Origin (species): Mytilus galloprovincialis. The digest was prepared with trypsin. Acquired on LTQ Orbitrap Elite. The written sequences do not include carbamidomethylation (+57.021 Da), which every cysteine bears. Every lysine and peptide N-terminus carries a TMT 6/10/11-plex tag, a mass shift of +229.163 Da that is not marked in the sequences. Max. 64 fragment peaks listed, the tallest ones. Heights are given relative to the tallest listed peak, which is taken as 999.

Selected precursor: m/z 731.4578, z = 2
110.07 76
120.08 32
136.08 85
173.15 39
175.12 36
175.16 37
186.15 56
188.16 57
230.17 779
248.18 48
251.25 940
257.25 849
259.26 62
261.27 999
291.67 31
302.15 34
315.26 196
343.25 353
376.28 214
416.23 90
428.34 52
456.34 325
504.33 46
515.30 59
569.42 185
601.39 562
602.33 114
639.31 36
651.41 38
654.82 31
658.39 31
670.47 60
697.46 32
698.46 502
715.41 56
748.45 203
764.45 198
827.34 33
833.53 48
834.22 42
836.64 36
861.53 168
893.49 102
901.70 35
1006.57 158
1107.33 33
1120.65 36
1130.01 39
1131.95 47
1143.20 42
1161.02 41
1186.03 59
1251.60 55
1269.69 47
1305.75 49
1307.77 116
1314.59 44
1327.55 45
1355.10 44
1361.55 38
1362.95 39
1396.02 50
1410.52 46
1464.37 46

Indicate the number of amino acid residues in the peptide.
The peptide is 8 residues long.

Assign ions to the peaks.
376.28 -> y1+ +K | 504.33 -> y2+ +Q | 601.39 -> y3+ +P | 764.45 -> y4+ +Y | 893.49 -> y5+ +E | 1006.57 -> y6+ +L | 343.25 -> b1+ +L | 456.34 -> b2+ +I | 569.42 -> b3+ +L | 698.46 -> b4+ +E | 861.53 -> b5+ +Y | 315.26 -> a1+ | 428.34 -> a2+ | 670.47 -> a4+ | 833.53 -> a5+ | 136.08 -> immonium Y | 230.17 -> intact tag

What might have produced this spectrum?
LILEYPQK
Match confidence: almost certain, 99%

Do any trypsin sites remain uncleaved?
None were missed.

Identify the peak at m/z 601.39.
The peak at m/z 601.39 comes from y3+, that is, the last 3 residues (PQK), charge 1+.

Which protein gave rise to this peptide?
Stalled ribosome sensor GCN1-like N-terminal domain-containing protein (MGAL_10B058950, A0A8B6DES8), residues 553 to 560.

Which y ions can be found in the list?
y1, y2, y3, y4, y5 and y6.